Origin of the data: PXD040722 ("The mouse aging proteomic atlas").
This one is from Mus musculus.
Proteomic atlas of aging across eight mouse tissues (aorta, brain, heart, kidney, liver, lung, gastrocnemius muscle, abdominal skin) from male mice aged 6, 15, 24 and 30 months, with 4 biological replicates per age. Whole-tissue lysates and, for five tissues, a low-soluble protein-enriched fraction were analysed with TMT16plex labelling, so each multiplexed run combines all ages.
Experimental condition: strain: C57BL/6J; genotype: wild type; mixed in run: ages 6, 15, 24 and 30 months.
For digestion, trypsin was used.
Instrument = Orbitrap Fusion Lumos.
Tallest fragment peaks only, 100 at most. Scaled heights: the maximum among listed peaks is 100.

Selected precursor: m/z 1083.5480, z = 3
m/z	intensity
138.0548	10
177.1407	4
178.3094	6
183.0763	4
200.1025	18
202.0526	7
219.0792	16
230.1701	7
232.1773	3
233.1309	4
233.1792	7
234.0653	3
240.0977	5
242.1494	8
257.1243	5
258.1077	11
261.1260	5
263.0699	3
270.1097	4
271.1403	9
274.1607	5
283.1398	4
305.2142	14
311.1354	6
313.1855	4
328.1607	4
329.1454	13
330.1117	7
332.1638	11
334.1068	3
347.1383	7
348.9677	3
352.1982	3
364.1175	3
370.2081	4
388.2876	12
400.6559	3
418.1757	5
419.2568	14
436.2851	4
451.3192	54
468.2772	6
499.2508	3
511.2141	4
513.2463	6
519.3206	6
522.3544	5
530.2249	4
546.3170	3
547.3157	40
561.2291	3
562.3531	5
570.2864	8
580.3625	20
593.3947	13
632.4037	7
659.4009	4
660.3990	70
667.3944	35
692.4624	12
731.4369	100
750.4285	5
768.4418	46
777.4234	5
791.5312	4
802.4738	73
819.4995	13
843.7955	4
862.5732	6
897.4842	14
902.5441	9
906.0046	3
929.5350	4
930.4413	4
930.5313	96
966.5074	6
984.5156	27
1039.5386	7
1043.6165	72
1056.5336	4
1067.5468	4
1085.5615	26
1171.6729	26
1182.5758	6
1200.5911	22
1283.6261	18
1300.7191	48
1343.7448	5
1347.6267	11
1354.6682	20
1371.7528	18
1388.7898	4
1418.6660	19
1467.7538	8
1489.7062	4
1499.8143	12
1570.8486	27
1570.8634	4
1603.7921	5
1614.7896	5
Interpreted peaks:
- 451.3192: y1+ +K(tmtpro)
- 580.3625: y2+ +E
- 667.3944: y3+ +S
- 768.4418: y4+ +T
- 897.4842: y5+ +E
- 984.5156: y6+ +S
- 1085.5615: y7+ +T
- 1200.5911: y8+ +D
- 1347.6267: y9+ +M(ox)
- 1418.6660: y10+ +A
- 419.2568: b1+ +(tmtpro)-N
- 547.3157: b2+ +Q
- 660.3990: b3+ +L
- 731.4369: b4+ +A
- 802.4738: b5+ +A
- 930.5313: b6+ +Q
- 1043.6165: b7+ +I
- 1171.6729: b8+ +Q
- 1300.7191: b9+ +E
- 1371.7528: b10+ +A
- 1499.8143: b11+ +Q
- 1570.8486: b12+ +A
- 562.3531: y2-H2O+
- 750.4285: y4-H2O+
- 966.5074: y6-H2O+
- 1067.5468: y7-H2O+
- 1182.5758: y8-H2O+
- 1283.6261: y9-CH4SO+
- 1354.6682: y10-CH4SO+
- 1467.7538: y11-CH4SO+
- 1614.7896: y12-CH4SO+
- 930.4413: y14-H2O++
- 519.3206: a2+
- 632.4037: a3+
- 200.1025: int AQ
- 219.0792: int AM(ox)
- 233.1309: int M(ox)L-CO
- 240.0977: int QE-H2O
- 242.1494: int QL
- 258.1077: int QE
- 261.1260: int M(ox)L
- 263.0699: int M(ox)D
- 271.1403: int AAQ
- 311.1354: int QEA-H2O
- 313.1855: int QLA
- 329.1454: int QEA
- 332.1638: int AM(ox)L
- 334.1068: int AM(ox)D
- 347.1383: int QAM(ox)
- 364.1175: int M(ox)DT
- 370.2081: int QIQ
- 418.1757: int AQAM(ox)
- 499.2508: int QIQE
- 305.2142: cleaved tag
Interpretation: (tmtpro)-NQLAAQIQEAQAM(ox)LAM(ox)DTSETSEK(tmtpro)
Match probability: 99%
Mods: a TMTpro tag on the N-terminus, oxidation on M13, oxidation on M16 and a TMTpro tag on K24 | Elemental formula: C122[13C]14H228N32[15N]4O50S2 | Theoretical neutral mass: 3247.6198 Da | Matched intensity: 81% | Backbone bonds with an ion: 22 of 23 | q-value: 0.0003 | Protein: Laminin subunit alpha-5 (Lama5, Q61001) | Position in protein: 2607-2630 | Protein's organism: Mus musculus | Neutral mass: 3247.622 Da | Order not shown by the fragments: M13-L14